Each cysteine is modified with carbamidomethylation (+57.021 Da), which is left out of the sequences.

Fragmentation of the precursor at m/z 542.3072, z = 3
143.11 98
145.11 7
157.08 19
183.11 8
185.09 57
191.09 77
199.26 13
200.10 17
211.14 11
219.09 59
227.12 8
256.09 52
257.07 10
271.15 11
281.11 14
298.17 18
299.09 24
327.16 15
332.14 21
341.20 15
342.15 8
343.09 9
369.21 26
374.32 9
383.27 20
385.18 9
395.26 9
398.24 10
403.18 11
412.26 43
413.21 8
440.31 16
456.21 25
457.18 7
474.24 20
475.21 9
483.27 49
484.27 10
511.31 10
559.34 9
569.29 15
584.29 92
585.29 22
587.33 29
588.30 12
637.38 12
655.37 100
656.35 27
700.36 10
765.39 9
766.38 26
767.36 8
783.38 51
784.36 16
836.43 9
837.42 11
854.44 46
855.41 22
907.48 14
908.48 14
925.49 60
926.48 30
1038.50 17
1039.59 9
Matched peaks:
185.09 → y1 +R(+10)
299.09 → y2 +N
412.26 → y3 +L
483.27 → y4 +A
584.29 → y5 +T
655.37 → y6 +A
783.38 → y7 +Q
854.44 → y8 +A
925.49 → y9 +A
1038.50 → y10 +I
219.09 → b2 +SM
332.14 → b3 +L
403.18 → b4 +A
474.24 → b5 +A
587.33 → b6 +L
700.36 → b7 +I
281.11 → y2-H2O
637.38 → y6-H2O
765.39 → y7-H2O
766.38 → y7-NH3
837.42 → y8-NH3
907.48 → y9-H2O
385.18 → b4-H2O
456.21 → b5-H2O
569.29 → b6-H2O
191.09 → a2
559.34 → a6
413.21 → y3 iso1
457.18 → b5-H2O iso1
475.21 → b5 iso1
484.27 → y4 iso1
585.29 → y5 iso1
588.30 → b6 iso1
656.35 → y6 iso1
767.36 → y7-NH3 iso1
784.36 → y7 iso1
855.41 → y8 iso1
926.48 → y9 iso1
1039.59 → y10 iso1
Proposed sequence: SMLAALIAAQATALNR(+10)
ID confidence: 99%
Modified residues: a heavy SILAC label on R16 | Molecular formula: C63[13C]6H123N17[15N]4O21S | Cleavages seen: 14 of 15 | Measured neutral mass: 1623.900 Da

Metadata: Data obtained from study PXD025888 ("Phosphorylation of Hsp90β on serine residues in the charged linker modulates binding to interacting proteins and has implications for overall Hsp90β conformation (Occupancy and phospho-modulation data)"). Species: Homo sapiens. Instrument | Orbitrap Fusion. MS2 resolution: low (0.5 m/z tolerance).